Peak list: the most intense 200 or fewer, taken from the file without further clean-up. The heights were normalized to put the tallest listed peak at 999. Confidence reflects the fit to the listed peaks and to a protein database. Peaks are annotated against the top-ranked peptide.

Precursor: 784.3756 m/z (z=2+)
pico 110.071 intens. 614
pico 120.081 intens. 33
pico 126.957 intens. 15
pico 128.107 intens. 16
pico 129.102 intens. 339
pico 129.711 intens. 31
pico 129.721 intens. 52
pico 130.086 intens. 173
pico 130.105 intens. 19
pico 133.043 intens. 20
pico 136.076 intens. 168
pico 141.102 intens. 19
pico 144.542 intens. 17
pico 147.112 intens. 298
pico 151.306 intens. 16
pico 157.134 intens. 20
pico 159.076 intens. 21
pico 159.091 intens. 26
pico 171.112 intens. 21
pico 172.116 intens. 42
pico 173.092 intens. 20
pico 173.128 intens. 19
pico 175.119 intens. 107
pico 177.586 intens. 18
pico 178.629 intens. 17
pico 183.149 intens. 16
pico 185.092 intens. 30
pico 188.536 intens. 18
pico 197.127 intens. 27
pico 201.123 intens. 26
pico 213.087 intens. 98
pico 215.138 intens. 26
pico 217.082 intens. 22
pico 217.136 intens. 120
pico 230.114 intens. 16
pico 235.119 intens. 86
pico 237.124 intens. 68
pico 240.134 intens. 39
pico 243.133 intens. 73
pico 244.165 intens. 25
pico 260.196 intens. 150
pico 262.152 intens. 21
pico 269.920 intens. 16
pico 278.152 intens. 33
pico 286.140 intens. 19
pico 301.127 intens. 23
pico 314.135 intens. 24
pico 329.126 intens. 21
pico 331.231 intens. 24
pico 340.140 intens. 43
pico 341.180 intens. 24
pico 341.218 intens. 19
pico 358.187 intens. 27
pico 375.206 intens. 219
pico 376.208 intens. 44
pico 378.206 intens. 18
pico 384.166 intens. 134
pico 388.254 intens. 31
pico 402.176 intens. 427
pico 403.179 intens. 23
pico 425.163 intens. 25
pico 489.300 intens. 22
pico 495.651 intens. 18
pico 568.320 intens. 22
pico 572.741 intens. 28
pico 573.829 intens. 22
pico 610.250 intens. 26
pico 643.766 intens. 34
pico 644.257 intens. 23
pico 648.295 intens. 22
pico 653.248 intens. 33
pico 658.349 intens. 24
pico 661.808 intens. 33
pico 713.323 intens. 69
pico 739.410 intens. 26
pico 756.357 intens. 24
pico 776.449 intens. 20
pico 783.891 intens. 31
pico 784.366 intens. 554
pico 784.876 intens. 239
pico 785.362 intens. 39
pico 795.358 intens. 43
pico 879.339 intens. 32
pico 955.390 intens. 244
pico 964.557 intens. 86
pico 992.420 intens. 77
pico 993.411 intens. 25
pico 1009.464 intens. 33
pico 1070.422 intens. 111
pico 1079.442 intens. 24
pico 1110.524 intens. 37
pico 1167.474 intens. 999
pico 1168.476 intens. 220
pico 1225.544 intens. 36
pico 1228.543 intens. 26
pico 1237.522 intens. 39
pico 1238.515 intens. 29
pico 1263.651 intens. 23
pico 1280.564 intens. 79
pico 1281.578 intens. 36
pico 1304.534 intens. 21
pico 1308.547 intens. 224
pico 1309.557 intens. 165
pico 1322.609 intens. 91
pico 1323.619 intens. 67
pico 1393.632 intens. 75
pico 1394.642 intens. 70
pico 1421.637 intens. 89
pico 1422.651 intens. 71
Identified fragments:
m/z 147.112: y_1 +K
m/z 260.196: y_2 +I
m/z 331.231: y_3 +A
m/z 388.254: y_4 +G
m/z 489.300: y_5 +T
m/z 776.449: y_8 +SLS
m/z 573.829: y_11²⁺ +RDV
m/z 879.339: b_7
m/z 992.420: b_8 +L
m/z 1079.442: b_9 +S
m/z 1237.522: b_11 +TG
m/z 1308.547: b_12 +A
m/z 1421.637: b_13 +I
m/z 129.102: y_1-H2O
m/z 130.086: y_1-NH3
m/z 610.250: b_11-H2O²⁺
m/z 1393.632: a_13
m/z 230.114: int(TGA)
m/z 136.076: Y immonium
m/z 1309.557: b_12 13C
m/z 1394.642: a_13 13C
m/z 1422.651: b_13 13C
Putative peptide: C(+39.99)YDRDVSLSTGAIK
Certainty: leaning

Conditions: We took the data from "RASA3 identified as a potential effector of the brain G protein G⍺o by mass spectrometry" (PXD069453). Organism of origin: Mus musculus. Recorded for this sample: material: whole brain lysate immunoprecipitate; treatment: control IgG IP; extract: gel plug in-gel tryptic digest. The proteins were cleaved with trypsin. Spectra were acquired by HCD fragmentation; the instrument was Q Exactive Plus.